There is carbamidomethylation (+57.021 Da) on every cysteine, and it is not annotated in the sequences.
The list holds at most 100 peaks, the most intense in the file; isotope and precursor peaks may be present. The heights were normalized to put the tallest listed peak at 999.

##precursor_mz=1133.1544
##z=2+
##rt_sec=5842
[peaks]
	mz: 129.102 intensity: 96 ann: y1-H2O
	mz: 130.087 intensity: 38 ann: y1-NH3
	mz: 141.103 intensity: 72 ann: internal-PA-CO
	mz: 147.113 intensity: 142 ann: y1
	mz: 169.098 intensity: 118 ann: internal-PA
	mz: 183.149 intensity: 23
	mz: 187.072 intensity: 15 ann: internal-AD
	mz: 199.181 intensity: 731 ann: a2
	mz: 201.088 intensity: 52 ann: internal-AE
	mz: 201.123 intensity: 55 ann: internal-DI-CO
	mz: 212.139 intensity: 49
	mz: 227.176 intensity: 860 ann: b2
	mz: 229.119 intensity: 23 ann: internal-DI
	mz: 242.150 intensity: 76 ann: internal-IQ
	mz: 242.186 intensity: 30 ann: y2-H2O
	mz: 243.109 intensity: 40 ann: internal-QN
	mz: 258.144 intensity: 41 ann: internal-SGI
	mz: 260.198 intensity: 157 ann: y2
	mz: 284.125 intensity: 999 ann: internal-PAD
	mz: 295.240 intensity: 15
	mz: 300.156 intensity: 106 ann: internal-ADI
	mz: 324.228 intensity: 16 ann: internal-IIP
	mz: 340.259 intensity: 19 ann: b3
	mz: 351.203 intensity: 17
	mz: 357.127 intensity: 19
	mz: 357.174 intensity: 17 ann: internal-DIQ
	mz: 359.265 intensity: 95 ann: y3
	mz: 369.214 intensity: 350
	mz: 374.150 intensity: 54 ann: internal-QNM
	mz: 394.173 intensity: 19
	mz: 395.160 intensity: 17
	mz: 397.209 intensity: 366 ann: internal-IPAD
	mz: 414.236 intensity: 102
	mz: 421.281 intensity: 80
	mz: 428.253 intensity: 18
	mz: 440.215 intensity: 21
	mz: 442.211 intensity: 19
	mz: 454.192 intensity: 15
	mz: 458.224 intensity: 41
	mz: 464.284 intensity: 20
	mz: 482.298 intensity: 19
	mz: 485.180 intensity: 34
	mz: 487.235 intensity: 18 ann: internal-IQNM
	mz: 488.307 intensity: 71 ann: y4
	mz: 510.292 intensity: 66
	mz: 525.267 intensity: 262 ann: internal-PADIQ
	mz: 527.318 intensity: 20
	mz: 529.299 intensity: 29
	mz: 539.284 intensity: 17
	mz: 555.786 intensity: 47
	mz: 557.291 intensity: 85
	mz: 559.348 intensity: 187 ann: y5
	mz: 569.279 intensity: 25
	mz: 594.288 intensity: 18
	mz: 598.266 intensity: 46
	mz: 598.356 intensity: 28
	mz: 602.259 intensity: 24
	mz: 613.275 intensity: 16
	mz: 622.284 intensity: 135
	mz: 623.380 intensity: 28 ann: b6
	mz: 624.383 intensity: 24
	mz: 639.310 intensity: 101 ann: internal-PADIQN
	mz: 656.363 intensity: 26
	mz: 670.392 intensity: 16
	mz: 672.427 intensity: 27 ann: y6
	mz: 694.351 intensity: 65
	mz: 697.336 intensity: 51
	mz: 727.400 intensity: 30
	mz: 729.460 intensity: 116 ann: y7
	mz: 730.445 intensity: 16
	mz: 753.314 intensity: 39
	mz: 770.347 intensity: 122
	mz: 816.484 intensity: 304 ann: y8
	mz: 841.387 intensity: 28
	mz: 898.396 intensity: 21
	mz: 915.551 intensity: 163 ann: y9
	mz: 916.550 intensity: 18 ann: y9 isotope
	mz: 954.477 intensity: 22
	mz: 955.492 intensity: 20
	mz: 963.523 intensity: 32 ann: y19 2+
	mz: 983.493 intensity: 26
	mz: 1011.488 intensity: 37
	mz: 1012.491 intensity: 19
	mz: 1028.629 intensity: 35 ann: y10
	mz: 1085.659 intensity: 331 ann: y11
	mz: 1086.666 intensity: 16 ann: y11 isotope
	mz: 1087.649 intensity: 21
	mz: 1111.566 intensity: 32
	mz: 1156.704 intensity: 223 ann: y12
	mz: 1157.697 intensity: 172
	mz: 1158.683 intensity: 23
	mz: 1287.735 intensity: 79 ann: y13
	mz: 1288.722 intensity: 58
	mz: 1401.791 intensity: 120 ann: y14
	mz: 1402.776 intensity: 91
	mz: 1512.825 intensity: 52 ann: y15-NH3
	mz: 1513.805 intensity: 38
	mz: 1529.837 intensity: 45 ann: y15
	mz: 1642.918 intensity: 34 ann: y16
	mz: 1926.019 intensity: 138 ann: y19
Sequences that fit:
1. IIIPADIQNMAGLVSGIAEVLK, almost certain
Theoretical neutral mass: 2264.2814 Da
Precursor mass error: +5.7 ppm
Explained intensity: 73%
Backbone bonds with an ion: 18 of 21
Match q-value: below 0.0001
Protein match: Protein QmcA (HMPREF9195_01783, A0AA87TEC0)
Location: 271-292
Measured neutral mass: 2264.294 Da
Residues the ladder does not order: P4-D6

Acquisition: The sample: material: cell pellet. Peptides were generated by digestion with trypsin. Which instrument? Q Exactive.